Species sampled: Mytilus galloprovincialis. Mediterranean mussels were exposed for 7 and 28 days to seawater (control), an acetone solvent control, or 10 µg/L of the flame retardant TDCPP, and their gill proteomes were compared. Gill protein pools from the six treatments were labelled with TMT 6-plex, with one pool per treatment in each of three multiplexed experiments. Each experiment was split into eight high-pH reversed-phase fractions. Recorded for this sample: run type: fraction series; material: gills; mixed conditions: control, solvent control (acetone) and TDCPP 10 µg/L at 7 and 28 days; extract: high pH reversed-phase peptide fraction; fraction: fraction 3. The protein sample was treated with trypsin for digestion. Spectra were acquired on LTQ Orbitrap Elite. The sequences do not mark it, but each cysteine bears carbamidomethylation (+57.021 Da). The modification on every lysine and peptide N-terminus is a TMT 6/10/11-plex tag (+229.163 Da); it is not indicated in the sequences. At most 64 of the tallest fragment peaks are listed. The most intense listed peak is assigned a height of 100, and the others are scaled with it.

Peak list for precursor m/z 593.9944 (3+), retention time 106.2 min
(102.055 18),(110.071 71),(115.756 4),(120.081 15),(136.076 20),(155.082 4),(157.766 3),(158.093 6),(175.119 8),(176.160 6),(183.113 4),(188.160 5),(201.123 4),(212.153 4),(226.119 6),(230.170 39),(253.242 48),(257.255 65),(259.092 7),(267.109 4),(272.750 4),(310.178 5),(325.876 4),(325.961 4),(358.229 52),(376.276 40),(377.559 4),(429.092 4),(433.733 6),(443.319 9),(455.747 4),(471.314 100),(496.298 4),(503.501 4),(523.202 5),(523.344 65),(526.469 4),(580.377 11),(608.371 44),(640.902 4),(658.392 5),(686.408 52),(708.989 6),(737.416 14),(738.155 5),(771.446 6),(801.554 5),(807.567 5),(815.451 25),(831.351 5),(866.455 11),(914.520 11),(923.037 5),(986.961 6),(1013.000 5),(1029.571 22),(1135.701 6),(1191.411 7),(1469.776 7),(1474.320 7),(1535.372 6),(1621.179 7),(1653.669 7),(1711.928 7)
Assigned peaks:
Imm-E	102.055
Imm-H	110.071
Imm-F	120.081
Imm-Y	136.076
whole tag	230.170
internal EE	259.092
internal HE	267.109
b1	358.229
y1	376.276
b5²⁺	433.733
a2	443.319
b2	471.314
y2	523.344
a3	580.377
b3	608.371
y3	686.408
b4	737.416
y4	815.451
b5	866.455
y5	914.520
Interpretation: QLHEEVEYFK (0.99)
Calculated mass: 1778.9609 Da
Share of listed intensity explained: 64%
Backbone bonds with an ion: 9 of 9
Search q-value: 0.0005
Protein match: KEYSTONEin (V9LXS5)
Protein positions: 90-99
Organism: Mytilus galloprovincialis
Order not shown by the fragments: none